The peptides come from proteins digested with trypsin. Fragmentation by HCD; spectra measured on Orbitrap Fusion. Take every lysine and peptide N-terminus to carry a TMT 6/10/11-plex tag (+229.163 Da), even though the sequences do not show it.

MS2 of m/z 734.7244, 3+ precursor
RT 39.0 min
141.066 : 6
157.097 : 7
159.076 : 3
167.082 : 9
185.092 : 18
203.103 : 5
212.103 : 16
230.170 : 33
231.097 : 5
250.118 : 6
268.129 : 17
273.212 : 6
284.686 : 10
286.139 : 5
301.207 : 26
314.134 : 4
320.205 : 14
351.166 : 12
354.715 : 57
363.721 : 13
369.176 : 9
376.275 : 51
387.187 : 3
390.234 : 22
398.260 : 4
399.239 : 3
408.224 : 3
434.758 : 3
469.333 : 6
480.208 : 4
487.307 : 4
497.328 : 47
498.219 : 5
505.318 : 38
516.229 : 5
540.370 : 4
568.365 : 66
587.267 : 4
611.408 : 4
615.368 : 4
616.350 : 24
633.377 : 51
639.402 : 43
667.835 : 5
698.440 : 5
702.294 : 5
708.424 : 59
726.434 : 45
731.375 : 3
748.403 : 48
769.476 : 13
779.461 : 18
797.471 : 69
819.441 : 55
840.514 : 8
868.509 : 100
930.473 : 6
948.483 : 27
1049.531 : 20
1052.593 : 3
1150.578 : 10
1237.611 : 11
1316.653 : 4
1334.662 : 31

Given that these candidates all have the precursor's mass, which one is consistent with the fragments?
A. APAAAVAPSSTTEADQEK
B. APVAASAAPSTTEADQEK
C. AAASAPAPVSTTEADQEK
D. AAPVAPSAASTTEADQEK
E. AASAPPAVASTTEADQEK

The answer is B.

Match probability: 0.99
Fragment annotation:
141.066	AS-H2O internal
157.097	PS-CO internal
159.076	AS internal
167.082	PS-H2O internal
185.092	PS internal
203.103	TT internal
230.170	intact tag
231.097	TE internal
268.129	PST-H2O internal
273.212	a1
286.139	PST internal
301.207	b1
376.275	y1
387.187	PSTT internal
398.260	b2
469.333	a3
487.307	y2-H2O
497.328	b3
505.318	y2
516.229	PSTTE internal
540.370	a4
568.365	b4
587.267	PSTTEA internal
611.408	a5
615.368	y3-H2O
616.350	y3-NH3
633.377	y3
639.402	b5
667.835	y10 2+
698.440	a6
708.424	b6-H2O
726.434	b6
731.375	y4-NH3
748.403	y4
769.476	a7
779.461	b7-H2O
797.471	b7
819.441	y5
840.514	a8
868.509	b8
930.473	y6-H2O
948.483	y6
1049.531	y7
1052.593	b10
1150.578	y8
1237.611	y9
1316.653	y10-H2O
1334.662	y10